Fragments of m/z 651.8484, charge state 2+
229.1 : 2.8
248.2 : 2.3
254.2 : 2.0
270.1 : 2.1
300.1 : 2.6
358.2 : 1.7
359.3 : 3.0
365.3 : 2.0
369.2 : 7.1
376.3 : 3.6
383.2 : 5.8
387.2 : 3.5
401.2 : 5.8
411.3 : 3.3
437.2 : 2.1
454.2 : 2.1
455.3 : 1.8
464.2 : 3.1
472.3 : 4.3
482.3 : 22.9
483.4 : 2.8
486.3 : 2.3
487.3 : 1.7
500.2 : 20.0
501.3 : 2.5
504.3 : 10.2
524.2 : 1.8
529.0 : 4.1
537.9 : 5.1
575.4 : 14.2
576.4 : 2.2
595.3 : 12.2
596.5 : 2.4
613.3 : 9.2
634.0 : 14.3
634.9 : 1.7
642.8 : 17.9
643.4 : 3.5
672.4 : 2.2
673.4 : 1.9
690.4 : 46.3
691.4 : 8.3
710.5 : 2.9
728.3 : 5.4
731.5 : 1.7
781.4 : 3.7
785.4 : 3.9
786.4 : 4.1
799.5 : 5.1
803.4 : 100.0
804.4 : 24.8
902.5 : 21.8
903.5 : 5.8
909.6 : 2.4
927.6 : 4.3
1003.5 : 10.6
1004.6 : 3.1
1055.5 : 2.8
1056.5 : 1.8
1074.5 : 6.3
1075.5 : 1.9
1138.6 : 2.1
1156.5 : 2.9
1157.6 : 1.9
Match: LDATVLDAQQTK [0.99]
Modifications: none
Calculated monoisotopic mass: 1301.6827 Da
Matched intensity: 87%
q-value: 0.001
Neutral mass: 1301.682 Da
Stretches of unproven order: L1-D2
Peak labels: 248.2 (y2 +TK), 376.3 (y3 +Q), 504.3 (y4 +Q), 575.4 (y5 +A), 690.4 (y6 +D), 803.4 (y7 +L), 902.5 (y8 +V), 1003.5 (y9 +T), 1074.5 (y10 +A), 537.9 (y10²⁺), 229.1 (b2 +LD), 300.1 (b3 +A), 401.2 (b4 +T), 500.2 (b5 +V), 613.3 (b6 +L), 728.3 (b7 +D), 799.5 (b8 +A), 927.6 (b9 +Q), 1055.5 (b10 +Q), 1156.5 (b11 +T), 358.2 (y3-H2O), 359.3 (y3-NH3), 486.3 (y4-H2O), 672.4 (y6-H2O), 785.4 (y7-H2O), 786.4 (y7-NH3), 383.2 (b4-H2O), 482.3 (b5-H2O), 710.5 (b7-H2O), 781.4 (b8-H2O), 909.6 (b9-H2O), 1138.6 (b11-H2O), 472.3 (a5), 595.3 (b6-H2O or y11²⁺), 642.8 (parent-H2O²⁺), 483.4 (b5-H2O 13C), 501.3 (b5 13C), 576.4 (y5 13C), 691.4 (y6 13C), 804.4 (y7 13C), 903.5 (y8 13C), 1004.6 (y9 13C), 1075.5 (y10 13C), 1157.6 (b11 13C)

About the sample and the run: Protease used: trypsin. The mass spectrometer used was LTQ Orbitrap Velos, with CID as the fragmentation method. Low-resolution MS/MS; allow 0.5 m/z on fragment masses.